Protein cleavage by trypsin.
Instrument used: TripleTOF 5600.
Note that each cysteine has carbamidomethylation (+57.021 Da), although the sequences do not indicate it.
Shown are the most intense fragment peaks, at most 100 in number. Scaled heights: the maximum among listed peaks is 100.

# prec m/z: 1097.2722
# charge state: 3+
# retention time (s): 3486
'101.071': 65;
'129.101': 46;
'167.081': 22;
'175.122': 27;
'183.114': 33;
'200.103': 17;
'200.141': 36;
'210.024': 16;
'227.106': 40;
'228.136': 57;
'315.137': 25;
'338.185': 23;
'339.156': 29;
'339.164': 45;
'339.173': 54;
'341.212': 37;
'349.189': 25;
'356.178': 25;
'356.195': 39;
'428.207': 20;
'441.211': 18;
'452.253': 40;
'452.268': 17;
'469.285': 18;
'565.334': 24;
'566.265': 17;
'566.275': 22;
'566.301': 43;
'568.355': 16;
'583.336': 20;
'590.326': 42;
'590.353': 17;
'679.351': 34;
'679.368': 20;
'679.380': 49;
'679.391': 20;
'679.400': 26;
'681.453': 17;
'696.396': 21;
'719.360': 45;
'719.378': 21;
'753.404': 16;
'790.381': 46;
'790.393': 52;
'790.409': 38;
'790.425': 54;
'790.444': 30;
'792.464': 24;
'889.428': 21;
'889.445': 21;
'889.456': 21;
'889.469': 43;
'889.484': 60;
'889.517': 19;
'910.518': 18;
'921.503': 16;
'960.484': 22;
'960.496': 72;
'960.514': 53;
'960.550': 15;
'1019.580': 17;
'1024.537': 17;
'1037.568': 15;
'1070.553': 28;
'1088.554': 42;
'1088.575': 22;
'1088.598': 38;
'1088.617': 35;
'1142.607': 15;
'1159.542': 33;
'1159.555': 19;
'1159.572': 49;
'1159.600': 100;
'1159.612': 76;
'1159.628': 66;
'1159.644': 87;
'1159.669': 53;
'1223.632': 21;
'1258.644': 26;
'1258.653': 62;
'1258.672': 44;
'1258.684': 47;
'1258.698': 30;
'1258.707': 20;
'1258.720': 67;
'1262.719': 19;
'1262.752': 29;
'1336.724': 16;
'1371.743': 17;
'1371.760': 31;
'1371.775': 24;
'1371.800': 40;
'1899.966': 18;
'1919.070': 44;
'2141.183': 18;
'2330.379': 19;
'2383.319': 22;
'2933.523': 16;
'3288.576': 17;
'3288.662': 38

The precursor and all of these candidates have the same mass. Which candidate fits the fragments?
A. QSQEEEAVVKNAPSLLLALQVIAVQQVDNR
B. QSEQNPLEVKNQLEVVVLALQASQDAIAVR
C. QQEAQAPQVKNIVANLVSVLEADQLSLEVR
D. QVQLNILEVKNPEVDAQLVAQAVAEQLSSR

D, sequence QVQLNILEVKNPEVDAQLVAQAVAEQLSSR.

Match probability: 0.90
Fragment assignments:
175.122 y1
349.189 y3
590.326 y5
719.360 y6
790.409 y7
889.469 y8
960.514 y9
1088.575 y10
1159.612 y11
1258.672 y12
1371.760 y13
228.136 b2
356.195 b3
469.285 b4
696.396 b6
1070.553 y10-H2O
338.185 b3-H2O
339.164 b3-NH3
452.253 b4-NH3
566.301 b5-NH3
679.380 b6-NH3
792.464 b7-NH3
921.503 b8-NH3
1019.580 b9-H2O
1262.719 b11-NH3
2383.319 b22-H2O
101.071 a1
200.141 a2